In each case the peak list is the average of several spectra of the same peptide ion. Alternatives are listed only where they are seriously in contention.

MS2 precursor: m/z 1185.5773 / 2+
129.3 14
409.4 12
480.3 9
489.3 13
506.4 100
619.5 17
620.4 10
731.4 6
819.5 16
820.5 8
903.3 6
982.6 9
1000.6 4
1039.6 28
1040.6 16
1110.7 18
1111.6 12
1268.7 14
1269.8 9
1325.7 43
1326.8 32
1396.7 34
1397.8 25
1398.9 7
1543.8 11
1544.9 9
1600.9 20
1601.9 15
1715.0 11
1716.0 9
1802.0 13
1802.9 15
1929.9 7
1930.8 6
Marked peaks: y3+ +SFR 409.4 | y4+ +P 506.4 | y5+ +L 619.5 | y7+ +EA 819.5 | y8+ +Y 982.6 | y9+ +G 1039.6 | y10+ +A 1110.7 | y12+ +SA 1268.7 | y13+ +G 1325.7 | y14+ +A 1396.7 | y15+ +F 1543.8 | y16+ +G 1600.9 | y17+ +N 1715.0 | y18+ +S 1802.0 | y20+ +GA 1929.9 | y4-NH3+ 489.3 | b7-H2O+ 480.3 | y7+ iso1 820.5 | y9+ iso1 1040.6 | y10+ iso1 1111.6 | y12+ iso1 1269.8 | y13+ iso1 1326.8 | y14+ iso1 1397.8 | y15+ iso1 1544.9 | y16+ iso1 1601.9 | y17+ iso1 1716.0 | y18+ iso1 1802.9 | y20+ iso1 1930.8
Best hit: AAGLGAGASNGFAGSAAGYEALPSFR [99%]
Modified residues: none
Molecular formula: C104H156N30O34
Order not shown by the fragments: A1-A6, G7-A8, S15-A16, E20-A21, S24-R26

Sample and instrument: The sample is from Zea mays. The spectra were recorded with HCD fragmentation. MS2 resolution: low (0.5 m/z tolerance).